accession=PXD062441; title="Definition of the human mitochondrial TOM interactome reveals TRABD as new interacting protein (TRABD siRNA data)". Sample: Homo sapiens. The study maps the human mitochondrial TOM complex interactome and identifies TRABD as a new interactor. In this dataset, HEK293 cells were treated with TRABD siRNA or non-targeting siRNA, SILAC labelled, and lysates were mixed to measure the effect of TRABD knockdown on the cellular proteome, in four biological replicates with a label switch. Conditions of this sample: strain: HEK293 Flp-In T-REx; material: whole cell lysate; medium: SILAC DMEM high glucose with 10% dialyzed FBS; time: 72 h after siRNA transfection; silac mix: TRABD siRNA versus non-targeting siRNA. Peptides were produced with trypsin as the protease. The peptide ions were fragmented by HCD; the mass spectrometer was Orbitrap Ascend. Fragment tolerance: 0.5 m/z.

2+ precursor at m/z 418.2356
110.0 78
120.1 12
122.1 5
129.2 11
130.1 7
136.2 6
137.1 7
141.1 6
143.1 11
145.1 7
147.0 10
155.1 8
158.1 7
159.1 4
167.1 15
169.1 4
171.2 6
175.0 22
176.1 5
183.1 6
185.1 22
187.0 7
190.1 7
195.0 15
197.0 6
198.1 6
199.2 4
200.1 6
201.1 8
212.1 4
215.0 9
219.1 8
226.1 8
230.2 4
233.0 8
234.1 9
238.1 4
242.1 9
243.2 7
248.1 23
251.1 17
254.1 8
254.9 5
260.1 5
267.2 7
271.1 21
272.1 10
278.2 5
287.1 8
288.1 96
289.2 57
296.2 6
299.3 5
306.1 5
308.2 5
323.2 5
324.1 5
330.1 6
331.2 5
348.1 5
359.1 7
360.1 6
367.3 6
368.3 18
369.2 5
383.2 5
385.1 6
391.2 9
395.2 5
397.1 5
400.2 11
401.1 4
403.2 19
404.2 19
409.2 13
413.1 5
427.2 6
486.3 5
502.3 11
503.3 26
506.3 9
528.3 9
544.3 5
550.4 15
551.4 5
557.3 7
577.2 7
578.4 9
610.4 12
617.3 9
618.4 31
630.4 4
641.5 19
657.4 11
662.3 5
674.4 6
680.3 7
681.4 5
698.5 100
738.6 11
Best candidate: HGLTLER(+10) [near certain]
Molecular formula: C29[13C]6H60N8[15N]4O11 | Calculated monoisotopic mass: 834.4587 Da | Share of listed intensity explained: 18% | Backbone bonds with an ion: 5 of 6 | Source protein: Enhancer of mRNA-decapping protein 3 (EDC3, Q96F86) | Protein positions: 297-303 | Measured neutral mass: 834.457 Da
Fragment assignments: 698.5: y6+, 185.1: y1+, 641.5: y5+, 167.1: a2+ or y1-H2O+, 195.0: b2+, 391.2: b4-H2O+, 528.3: y4+, 680.3: y6-H2O+, 427.2: y3+, 308.2: b3+